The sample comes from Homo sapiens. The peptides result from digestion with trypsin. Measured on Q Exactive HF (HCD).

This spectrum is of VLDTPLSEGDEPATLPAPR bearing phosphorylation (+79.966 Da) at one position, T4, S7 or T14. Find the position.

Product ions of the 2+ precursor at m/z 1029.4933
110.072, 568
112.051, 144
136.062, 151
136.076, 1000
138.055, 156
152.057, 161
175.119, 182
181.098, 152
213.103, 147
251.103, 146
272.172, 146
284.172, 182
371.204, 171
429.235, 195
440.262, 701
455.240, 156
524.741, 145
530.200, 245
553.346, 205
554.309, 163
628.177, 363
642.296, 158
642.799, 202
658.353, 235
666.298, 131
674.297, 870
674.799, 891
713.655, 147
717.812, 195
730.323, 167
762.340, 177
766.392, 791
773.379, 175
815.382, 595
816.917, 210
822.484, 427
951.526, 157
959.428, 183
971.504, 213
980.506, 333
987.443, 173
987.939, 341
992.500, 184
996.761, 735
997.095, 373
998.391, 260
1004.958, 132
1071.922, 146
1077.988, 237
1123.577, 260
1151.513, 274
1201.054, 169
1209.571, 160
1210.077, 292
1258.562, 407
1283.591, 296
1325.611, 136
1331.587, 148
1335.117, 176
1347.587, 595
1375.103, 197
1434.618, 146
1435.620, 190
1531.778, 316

The ion evidence from b4 at 429.235 and y15^2 at 815.382 matches a modified S7 and not a modification on T4. The assignment to S7 agrees with y8 at 822.484, y9 at 951.526 and y11 at 1123.577, while the assignment to T14 does not. The site is S7, that is, VLDTPLS[+79.9663]EGDEPATLPAPR.

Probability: 99%
Annotation:
175.119 → y1
272.172 → y2
429.235 → b4
440.262 → y4
553.346 → y5
766.392 → y15-H3PO4^2
815.382 → y15^2
816.917 → y16-H3PO4^2
822.484 → y8
951.526 → y9
980.506 → prec-H3PO4^2
1123.577 → y11
1531.778 → y15-H3PO4